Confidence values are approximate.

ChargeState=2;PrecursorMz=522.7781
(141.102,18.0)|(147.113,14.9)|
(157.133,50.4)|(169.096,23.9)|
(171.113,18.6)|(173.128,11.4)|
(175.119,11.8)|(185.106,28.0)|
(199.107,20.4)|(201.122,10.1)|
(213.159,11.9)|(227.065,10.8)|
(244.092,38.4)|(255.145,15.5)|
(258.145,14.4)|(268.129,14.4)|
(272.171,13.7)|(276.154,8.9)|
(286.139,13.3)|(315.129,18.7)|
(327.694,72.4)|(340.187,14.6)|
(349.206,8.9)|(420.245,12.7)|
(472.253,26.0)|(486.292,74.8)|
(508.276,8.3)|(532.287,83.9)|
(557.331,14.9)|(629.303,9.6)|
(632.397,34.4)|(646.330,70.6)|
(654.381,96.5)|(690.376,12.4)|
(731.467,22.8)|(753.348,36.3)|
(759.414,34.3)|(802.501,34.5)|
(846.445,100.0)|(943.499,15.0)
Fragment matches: 846.445 y7; 532.287 y4; 646.330 y5; 759.414 y6; 472.253 y8^2; 199.107 b2; 171.113 a2; 255.145 y2-17; 943.499 y8; 258.145 a3; 268.129 b3-18; 272.171 y2; 286.139 b3; 175.119 y1; 173.128 int SI-28; 201.122 int SI; 629.303 y5-17
Leading candidate: TPSINPYPR (confidence 0.99)
Molecular formula: C47H73N13O14
Monoisotopic mass: 1043.5400 Da
Intensity explained: 42%
Cleavages seen: 7 of 8
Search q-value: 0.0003
Residues the ladder does not order: P6-Y7

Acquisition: The sample analysed here came from Arabidopsis thaliana. The digestion used trypsin.